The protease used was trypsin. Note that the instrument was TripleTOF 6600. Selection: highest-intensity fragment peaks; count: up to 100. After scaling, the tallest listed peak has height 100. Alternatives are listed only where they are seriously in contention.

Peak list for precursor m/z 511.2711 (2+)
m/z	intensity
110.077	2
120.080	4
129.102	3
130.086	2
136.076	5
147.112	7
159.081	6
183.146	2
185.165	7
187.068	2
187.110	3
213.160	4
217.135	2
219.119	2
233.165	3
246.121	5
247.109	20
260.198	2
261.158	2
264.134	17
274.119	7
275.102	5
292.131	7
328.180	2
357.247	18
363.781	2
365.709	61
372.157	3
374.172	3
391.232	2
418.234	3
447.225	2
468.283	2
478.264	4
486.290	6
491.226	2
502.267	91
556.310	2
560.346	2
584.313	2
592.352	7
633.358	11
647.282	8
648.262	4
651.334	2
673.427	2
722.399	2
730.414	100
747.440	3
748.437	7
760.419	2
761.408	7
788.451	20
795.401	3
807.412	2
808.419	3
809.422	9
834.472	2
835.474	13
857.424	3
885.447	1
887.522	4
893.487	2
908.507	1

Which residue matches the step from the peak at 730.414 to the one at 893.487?
That is a gap of 163.073, so it matches tyrosine (Y) (residue mass 163.063).

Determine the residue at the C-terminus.
Lysine, i.e. K.

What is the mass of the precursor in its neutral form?
It is 1020.528 Da, since (m/z − 1.00728) × 2 gives that value.

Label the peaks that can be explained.
mz,ion
147.112,y1+ +K
260.198,y2+ +L
357.247,y3+ +P
486.290,y4+ +E
633.358,y5+ +F
730.414,y6+ +P
365.709,y6++
893.487,y7+ +Y
292.131,b2+ +QY
129.102,y1-H2O+
130.086,y1-NH3+
468.283,y4-H2O+
274.119,b2-H2O+
275.102,b2-NH3+
372.157,b3-NH3+
647.282,b5-H2O+
648.262,b5-NH3+
857.424,b7-H2O+
264.134,a2+
502.267,p-H2O++
374.172,int PFE
120.080,imm(F)
136.076,imm(Y)

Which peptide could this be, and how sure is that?
QYPFEPLK
Confidence: very high, 99%
Close rivals: -